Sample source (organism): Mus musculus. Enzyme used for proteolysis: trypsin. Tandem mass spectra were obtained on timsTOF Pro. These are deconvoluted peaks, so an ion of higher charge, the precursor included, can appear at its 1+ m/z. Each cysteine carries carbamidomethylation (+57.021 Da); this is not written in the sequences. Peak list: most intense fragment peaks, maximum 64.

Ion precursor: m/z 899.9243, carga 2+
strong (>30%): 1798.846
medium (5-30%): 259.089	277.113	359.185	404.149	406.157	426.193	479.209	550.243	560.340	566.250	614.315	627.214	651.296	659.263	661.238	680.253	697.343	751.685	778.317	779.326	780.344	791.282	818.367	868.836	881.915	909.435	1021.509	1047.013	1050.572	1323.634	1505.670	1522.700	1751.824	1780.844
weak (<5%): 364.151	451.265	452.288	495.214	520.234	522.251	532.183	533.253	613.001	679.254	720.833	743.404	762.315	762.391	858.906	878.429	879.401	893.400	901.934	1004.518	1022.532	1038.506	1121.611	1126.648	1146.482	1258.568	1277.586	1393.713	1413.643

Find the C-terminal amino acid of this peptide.
Lysine (K).

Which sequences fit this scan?
FEEASDVIKEEYPDK
Reliability: very strong

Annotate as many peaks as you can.
b(14)-NH3++: 818.37
y(13): 1522.70
b(6)-H2O: 661.24
y(3): 359.19
y(8): 1021.51
internal-KEEY: 550.24
b(10)-NH3++: 566.25
y(5): 651.30
y(6): 780.34
b(2): 277.11
y(12)++: 697.34
b(3): 406.16
b(7) M+1: 779.33
b(7): 778.32
y(13)-NH3: 1505.67
b(6): 679.25
y(6)-H2O: 762.32
b(11): 1277.59
y(4): 522.25
b(12)++: 720.83

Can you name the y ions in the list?
y3, y4, y5, y6, y8, y12 and y13.

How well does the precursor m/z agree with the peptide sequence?
Calculated m/z: 899.9227; error: +1.8 ppm.

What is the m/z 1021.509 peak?
Peak m/z 1021.509 -> y(8): the last 8 residues (IKEEYPDK), charge 1+.

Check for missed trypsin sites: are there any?
Missed sites: 1, after K9.